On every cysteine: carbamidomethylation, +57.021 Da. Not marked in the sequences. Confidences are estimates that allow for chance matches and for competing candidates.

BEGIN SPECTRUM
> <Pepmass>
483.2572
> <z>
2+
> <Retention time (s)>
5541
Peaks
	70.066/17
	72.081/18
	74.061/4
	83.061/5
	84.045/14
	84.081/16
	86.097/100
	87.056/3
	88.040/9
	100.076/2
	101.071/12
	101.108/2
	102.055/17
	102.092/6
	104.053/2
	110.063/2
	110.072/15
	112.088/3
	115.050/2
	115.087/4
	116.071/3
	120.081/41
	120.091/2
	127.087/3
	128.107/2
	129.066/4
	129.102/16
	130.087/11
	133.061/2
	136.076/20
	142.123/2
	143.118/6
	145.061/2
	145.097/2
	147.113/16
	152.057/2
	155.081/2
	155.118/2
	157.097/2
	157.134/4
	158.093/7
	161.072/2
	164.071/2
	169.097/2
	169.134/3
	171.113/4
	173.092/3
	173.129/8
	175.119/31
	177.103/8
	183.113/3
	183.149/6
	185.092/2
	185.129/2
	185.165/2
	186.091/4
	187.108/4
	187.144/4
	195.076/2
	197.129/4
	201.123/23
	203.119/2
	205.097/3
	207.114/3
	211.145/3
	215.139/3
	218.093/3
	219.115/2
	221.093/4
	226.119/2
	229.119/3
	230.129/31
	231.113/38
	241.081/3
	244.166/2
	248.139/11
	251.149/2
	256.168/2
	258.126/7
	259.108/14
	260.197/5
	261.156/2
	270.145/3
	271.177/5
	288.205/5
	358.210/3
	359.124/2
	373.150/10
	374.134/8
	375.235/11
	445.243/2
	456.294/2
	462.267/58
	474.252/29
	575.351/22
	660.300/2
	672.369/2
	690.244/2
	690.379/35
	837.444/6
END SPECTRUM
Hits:
1) QFDISSLR, probability 99%
Modifications: none; Theoretical neutral mass: 964.4978 Da; Error: +2.1 ppm; Explained intensity: 56%; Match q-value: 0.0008; Protein's organism: Caenorhabditis elegans; Observed mass: 964.500 Da; Order taken from the database: none
Annotated peaks: y1 (175.119), y2 (288.205), y3 (375.235), y4 (462.267), y5 (575.351), y6 (690.379), y7 (837.444), y1-NH3 (158.093), y2-NH3 (271.177), y3-NH3 (358.210), y4-NH3 (445.243), y6-H2O (672.369), b2-H2O (258.126), b2-NH3 (259.108), b3-H2O (373.150), b3-NH3 (374.134), b6-H2O (660.300), a1 (101.071), a2 (248.139), precursor-H2O++ (474.252), internal-IS-CO (173.129), internal-IS-H2O (183.113), internal-IS (201.123), internal-DI (229.119), Q-NH3 immonium (84.045), L/I immonium (86.097), D immonium (88.040), R-NH3 immonium (112.088), F immonium (120.081)

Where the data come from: Organisms in this study: Caenorhabditis elegans and Homo sapiens. The protease used was trypsin. How were the spectra acquired? On Q Exactive HF, using HCD.